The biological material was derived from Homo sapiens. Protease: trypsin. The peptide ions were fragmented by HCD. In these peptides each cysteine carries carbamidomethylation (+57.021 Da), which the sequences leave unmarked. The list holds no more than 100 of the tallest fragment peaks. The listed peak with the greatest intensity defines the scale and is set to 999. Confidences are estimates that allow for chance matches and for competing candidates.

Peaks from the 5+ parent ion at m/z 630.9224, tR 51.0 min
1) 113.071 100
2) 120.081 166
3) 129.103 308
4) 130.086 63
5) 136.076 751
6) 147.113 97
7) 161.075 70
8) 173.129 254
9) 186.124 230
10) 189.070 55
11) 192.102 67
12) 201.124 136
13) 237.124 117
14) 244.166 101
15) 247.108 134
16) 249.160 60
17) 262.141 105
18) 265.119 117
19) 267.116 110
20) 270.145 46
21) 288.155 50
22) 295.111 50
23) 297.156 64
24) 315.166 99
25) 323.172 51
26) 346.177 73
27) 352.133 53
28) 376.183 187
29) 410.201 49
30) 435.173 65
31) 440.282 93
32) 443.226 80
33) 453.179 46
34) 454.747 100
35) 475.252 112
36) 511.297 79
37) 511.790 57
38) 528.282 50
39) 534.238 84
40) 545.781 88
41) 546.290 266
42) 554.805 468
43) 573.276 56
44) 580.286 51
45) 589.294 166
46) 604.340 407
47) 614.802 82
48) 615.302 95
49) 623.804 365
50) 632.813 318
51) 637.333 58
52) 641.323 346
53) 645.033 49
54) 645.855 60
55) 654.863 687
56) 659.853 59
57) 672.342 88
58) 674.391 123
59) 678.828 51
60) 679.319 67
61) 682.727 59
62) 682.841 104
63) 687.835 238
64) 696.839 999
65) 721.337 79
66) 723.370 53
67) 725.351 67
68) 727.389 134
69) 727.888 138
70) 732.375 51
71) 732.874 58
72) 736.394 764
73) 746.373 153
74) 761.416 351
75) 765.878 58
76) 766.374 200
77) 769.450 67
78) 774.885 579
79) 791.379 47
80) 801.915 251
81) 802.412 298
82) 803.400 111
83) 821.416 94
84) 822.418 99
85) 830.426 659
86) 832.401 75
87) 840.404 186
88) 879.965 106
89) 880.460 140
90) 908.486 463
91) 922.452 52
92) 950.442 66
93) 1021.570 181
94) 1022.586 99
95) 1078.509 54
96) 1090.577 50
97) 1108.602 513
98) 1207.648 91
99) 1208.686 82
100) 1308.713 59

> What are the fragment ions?
696.84 = b13^2+, 736.39 = y13^2+, 136.08 = Y immonium, 654.86 = y12^2+, 830.43 = y15^2+, 774.89 = b15^2+, 1108.60 = y10, 554.81 = y10^2+, 908.49 = y8, 604.34 = y11^2+, 623.80 = b12-H2O^2+, 761.42 = y7, 632.81 = b12^2+, 129.10 = y1-H2O, 802.41 = y14^2+ 13C, 546.29 = y5, 173.13 = int TV-CO, 801.92 = y14^2+, 687.84 = b13-H2O^2+, 186.12 = b2, 766.37 = b15-NH3^2+, 376.18 = y3, 840.40 = b16^2+, 1021.57 = y9, 120.08 = F immonium, 589.29 = b11^2+, 746.37 = b14^2+, 880.46 = y16^2+ 13C, 727.89 = y13-NH3^2+, 201.12 = int TV, 247.11 = int YT-H2O, 727.39 = y13-H2O^2+, 674.39 = y6, 237.12 = int YT-CO, 265.12 = int YT, 475.25 = y4, 267.12 = int MY-CO, 879.97 = y16^2+, 262.14 = y2, 454.75 = y8^2+, 315.17 = b3, 147.11 = y1, 821.42 = y15-H2O^2+, 545.78 = b10^2+, 443.23 = b5, 721.34 = b7, 161.08 = int GM-CO, 297.16 = b3-H2O, 130.09 = y1-NH3, 645.86 = y12-H2O^2+, 1308.71 = y12, 765.88 = b15-H2O^2+, 189.07 = int GM, 352.13 = int GMY, 580.29 = b11-H2O^2+, 288.16 = int TVS, 295.11 = int MY, 528.28 = y5-H2O, 453.18 = int GMYT, 270.15 = int TVS-H2O

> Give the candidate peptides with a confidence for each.
GKEGAFMVRNSSQVGMYTVSLFSKAVNDK - near certain

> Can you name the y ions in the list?
y1, y2, y3, y4, y5, y6, y7, y8, y9, y10, y11, y12, y13, y14, y15 and y16.

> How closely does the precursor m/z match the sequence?
Expected m/z 630.9200; deviation +3.7 ppm.

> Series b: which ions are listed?
b2, b3, b5, b7, b10, b11, b12, b13, b14, b15 and b16.

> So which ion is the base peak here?
Identity of m/z 696.839: b13^2+ - the first 13 residues (GKEGAFMVRNSSQ), charge 2+.